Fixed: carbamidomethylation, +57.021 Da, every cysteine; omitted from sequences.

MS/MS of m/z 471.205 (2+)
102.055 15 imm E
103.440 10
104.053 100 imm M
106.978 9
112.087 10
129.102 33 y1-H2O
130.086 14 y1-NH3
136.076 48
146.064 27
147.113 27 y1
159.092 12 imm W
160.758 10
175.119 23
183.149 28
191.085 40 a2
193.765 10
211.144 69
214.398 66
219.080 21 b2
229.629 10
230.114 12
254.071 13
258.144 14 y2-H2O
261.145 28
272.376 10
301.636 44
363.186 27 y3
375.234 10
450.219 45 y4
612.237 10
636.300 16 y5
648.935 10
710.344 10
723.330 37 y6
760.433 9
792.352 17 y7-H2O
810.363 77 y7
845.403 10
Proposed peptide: MSSWSSEK [99%]
Mods: none
Chemical formula: C39H60N10O15S
Theoretical neutral mass: 940.3960 Da
Explained intensity: 50%
Bond coverage: 6 of 7
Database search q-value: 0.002

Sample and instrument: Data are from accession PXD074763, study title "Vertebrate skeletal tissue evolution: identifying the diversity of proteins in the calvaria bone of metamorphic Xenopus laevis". The sample is from Xenopus laevis. Sample details: material: calvaria bone (frontoparietal); time: stage NF60 (metamorphic tadpole). Digested with trypsin. Tandem mass spectra were obtained on Q Exactive HF-X by means of HCD fragmentation.